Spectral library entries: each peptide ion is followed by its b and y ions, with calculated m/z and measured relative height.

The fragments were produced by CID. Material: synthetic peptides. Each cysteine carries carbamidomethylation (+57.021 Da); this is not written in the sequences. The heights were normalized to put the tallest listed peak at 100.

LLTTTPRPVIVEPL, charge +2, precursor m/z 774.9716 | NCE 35
229.155 / 21 y2
328.223 / 3 b3
358.197 / 7 y3
429.271 / 2 b4
440.766 / 2 b8^2
457.266 / 5 y4
461.790 / 2 y8^2
490.300 / 1 b9^2
510.316 / 2 y9^2
530.318 / 8 b5
546.842 / 3 b10^2
560.840 / 2 y10^2
570.350 / 4 y5
596.377 / 6 b11^2
611.364 / 6 y11^2
627.371 / 6 b6
660.898 / 35 b12^2
661.888 / 19 y12^2
669.418 / 6 y6
709.424 / 67 b13^2
718.430 / 23 y13^2
766.471 / 22 y7
783.472 / 6 b7
880.525 / 8 b8
922.572 / 6 y8
979.594 / 9 b9
1019.625 / 30 y9
1092.678 / 18 b10
1120.672 / 6 y10
1191.746 / 36 b11
1221.720 / 2 y11
1320.789 / 100 b12
1322.768 / 8 y12

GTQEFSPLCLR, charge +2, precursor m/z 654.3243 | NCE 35
287.135 / 3 b3
288.203 / 8 y2
416.178 / 13 b4
446.739 / 2 y7^2
448.234 / 12 y3
561.318 / 3 y4
563.246 / 35 b5
575.290 / 23 y9^2
625.814 / 1 y10^2
658.370 / 21 y5
745.403 / 100 y6
747.331 / 2 b7
860.415 / 6 b8
892.471 / 47 y7
1020.445 / 5 b9
1021.514 / 25 y8
1133.530 / 6 b10

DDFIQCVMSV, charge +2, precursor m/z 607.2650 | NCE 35
205.118 / 25 y2
231.061 / 5 b2
336.159 / 28 y3
378.130 / 41 b3
435.227 / 19 y4
491.214 / 81 b4
595.258 / 100 y5
619.272 / 41 b5
723.316 / 67 y6
779.303 / 31 b6
836.400 / 9 y7
878.371 / 53 b7
983.469 / 8 y8
1009.412 / 96 b8
1096.444 / 24 b9
1098.496 / 2 y9

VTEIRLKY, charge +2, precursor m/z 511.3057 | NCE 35
182.081 / 23 y1
201.123 / 28 b2
310.176 / 6 y2
330.166 / 7 b3
346.726 / 5 y5^2
411.248 / 52 y6^2
420.769 / 40 b7^2
423.260 / 6 y3
443.250 / 4 b4
461.771 / 100 y7^2
579.361 / 22 y4
599.351 / 15 b5
692.445 / 39 y5
712.435 / 22 b6
821.488 / 84 y6
840.530 / 36 b7
922.536 / 20 y7

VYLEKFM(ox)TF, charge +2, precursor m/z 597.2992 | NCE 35
263.139 / 49 b2
267.134 / 13 y2
376.223 / 14 b3
414.169 / 3 y3
466.233 / 13 y7^2
505.266 / 19 b4
514.760 / 10 b8^2
547.765 / 9 y8^2
561.238 / 7 y4
633.361 / 5 b5
689.333 / 16 y5
780.429 / 4 b6
818.375 / 36 y6
927.464 / 22 b7
931.459 / 100 y7
1028.512 / 7 b8
1094.523 / 3 y8

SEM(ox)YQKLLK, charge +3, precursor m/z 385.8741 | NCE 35
130.602 / 3 y2^2
147.113 / 5 y1
217.082 / 15 b2
251.192 / 4 y4^2
260.197 / 5 y2
373.281 / 13 y3
396.753 / 10 y6^2
448.713 / 3 b7^2
470.270 / 100 y7^2
501.376 / 3 y4
505.255 / 10 b8^2
527.181 / 4 b4
534.792 / 28 y8^2

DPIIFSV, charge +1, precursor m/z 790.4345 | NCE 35
326.171 / 39 b3
352.187 / 1 y3
439.255 / 66 b4
465.271 / 7 y4
578.355 / 1 y5
586.324 / 100 b5
673.356 / 73 b6
675.408 / 1 y6

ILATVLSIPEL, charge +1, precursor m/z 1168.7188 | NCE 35
358.197 / 3 y3
471.281 / 3 y4
498.329 / 12 b5
611.413 / 18 b6
671.397 / 3 y6
698.445 / 27 b7
811.529 / 97 b8
908.582 / 9 b9
1037.624 / 100 b10
1055.635 / 42 y10

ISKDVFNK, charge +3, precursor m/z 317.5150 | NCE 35
147.113 / 1 y1
204.616 / 1 y3^2
261.156 / 2 y2
272.160 / 1 b5^2
311.663 / 6 y5^2
375.711 / 5 y6^2
408.224 / 4 y3
419.227 / 100 y7^2
622.320 / 1 y5

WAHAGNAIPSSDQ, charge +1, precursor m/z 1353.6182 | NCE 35
533.220 / 12 y5
637.284 / 5 b6
646.304 / 3 y6
708.321 / 21 b7
821.405 / 100 b8
888.406 / 4 y9
918.458 / 2 b9
959.443 / 3 y10
1005.490 / 3 b10
1092.522 / 4 b11
1096.502 / 35 y11
1207.549 / 28 b12